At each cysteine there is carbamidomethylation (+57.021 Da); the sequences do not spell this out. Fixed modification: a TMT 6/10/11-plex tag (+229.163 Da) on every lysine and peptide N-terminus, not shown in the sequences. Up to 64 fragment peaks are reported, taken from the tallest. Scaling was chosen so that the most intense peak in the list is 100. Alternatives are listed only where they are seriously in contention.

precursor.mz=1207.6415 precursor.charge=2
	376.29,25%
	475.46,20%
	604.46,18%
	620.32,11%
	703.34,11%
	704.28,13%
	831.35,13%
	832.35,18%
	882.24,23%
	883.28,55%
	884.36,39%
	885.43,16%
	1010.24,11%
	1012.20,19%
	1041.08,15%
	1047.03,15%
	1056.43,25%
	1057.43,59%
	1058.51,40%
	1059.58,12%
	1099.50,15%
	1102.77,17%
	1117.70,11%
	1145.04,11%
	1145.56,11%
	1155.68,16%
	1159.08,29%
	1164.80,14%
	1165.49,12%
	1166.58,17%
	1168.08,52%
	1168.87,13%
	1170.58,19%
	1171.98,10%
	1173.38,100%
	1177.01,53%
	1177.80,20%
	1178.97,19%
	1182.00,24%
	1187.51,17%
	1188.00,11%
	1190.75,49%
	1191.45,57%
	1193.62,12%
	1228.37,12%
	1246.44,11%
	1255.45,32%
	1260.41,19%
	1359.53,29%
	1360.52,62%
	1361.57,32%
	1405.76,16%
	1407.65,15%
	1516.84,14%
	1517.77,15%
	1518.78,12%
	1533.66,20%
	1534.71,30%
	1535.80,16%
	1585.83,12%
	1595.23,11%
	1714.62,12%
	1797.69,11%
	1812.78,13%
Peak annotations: y1 +K (376.29); y2 +V (475.46); y3 +E (604.46); y4 +V (703.34); y6 +GA (831.35); y8 +PQ (1056.43); y9 +N (1170.58); b3 +VYQ (620.32); b5 +FD (882.24); b6 +Q (1010.24)
Proposed peptides:
* VYQFDQSFNPQGAVEVK (prob. 0.90)
Intensity explained: 12% | Cleavages seen: 10 of 16 | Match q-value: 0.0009 | Organism: Mus musculus | Order not fixed by the main ion series: V1-Q3, F4-D5, S7-F8, P10-Q11, G12-A13

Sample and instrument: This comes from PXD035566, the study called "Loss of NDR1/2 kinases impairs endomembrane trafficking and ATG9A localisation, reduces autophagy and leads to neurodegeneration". Sample species: Mus musculus. Conditions of this sample: strain: C57BL/6J background; material: hippocampus; time: postnatal day 20; extract: total proteome (phospho-enrichment flow-through), high-pH reversed-phase fraction; tmt mix: 5 control and 5 Ndr1/2 double knockout hippocampi; fraction: high-pH fraction 4. The digesting enzyme was trypsin. Setup: Orbitrap Eclipse, CID. Fragments were measured at unit resolution, so match them within 0.5 m/z.